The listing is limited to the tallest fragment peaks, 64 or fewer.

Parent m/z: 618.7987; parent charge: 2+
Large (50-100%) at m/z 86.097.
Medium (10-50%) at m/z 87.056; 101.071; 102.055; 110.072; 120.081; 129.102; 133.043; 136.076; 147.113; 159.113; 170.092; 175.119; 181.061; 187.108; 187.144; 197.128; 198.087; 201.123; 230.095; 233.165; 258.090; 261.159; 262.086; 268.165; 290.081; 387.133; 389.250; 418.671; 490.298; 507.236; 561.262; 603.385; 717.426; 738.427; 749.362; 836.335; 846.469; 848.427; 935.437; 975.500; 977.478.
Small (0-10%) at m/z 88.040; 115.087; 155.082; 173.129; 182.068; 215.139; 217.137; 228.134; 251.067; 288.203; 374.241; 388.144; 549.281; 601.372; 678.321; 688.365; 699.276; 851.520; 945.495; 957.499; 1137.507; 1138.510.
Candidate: NM(+15.99)EENITTLR
Est. probability: 99%
Other possibilities: none found
Error: +1.0 ppm; Intensity explained: 32%; Cleavages seen: 8 of 9
Fragment ions:
86.097 imm. L/I
87.056 a1
102.055 imm. E
175.119 y1
198.087 b2-64
262.086 b2
288.203 y2
389.250 y3
490.298 y4
603.385 y5
717.426 y6
846.469 y7
957.499 y8-18

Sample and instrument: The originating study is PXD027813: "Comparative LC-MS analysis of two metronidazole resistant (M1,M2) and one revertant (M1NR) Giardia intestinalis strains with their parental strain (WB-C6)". Sample species: Giardia lamblia ATCC 50803. The sample: material: trophozoite cells; medium: TYI-S-33; strain: WB-C6; genotype: parental, metronidazole sensitive. Proteins were digested with trypsin. The measurements used Q Exactive Plus as the mass spectrometer and HCD for fragmentation.